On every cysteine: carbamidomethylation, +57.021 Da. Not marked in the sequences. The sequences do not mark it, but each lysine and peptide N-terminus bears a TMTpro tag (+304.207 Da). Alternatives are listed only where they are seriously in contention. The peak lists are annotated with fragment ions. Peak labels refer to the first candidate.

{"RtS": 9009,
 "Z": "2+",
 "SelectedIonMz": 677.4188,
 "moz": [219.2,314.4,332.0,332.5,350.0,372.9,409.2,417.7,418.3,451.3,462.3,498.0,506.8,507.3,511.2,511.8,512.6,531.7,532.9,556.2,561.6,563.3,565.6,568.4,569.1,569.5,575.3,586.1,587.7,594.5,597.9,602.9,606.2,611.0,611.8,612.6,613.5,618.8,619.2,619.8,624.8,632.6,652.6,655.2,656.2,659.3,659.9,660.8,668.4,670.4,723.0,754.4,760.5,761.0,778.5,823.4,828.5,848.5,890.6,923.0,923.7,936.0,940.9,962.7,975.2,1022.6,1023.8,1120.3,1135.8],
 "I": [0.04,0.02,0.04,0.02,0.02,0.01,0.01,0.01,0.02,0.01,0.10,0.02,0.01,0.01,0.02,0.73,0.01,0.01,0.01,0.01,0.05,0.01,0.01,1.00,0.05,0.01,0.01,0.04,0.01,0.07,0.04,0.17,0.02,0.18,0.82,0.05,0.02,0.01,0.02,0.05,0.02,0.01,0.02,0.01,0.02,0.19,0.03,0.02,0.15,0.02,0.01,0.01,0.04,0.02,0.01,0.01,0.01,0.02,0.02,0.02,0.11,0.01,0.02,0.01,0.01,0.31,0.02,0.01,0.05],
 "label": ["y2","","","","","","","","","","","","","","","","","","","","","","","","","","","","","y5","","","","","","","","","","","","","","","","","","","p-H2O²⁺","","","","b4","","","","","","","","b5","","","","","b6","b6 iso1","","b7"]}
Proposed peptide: LLTQYVLSL (confidence 90%)
Elemental formula: C58[13C]7H109N11[15N]2O17
Backbone bonds with an ion: 4 of 8
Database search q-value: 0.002
Order not fixed by the main ion series: L1-Q4, S8-L9

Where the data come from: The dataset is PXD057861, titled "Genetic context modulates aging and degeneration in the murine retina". This one is from Mus musculus. Sample details: material: retina; mixed conditions: nine mouse strains at 4, 12 and 18 months, both sexes, plus pooled carrier channel. Digest: trypsin. The instrument in this experiment was Orbitrap Eclipse; ions were fragmented by CID. The fragment scans are low resolution (about ±0.5 m/z).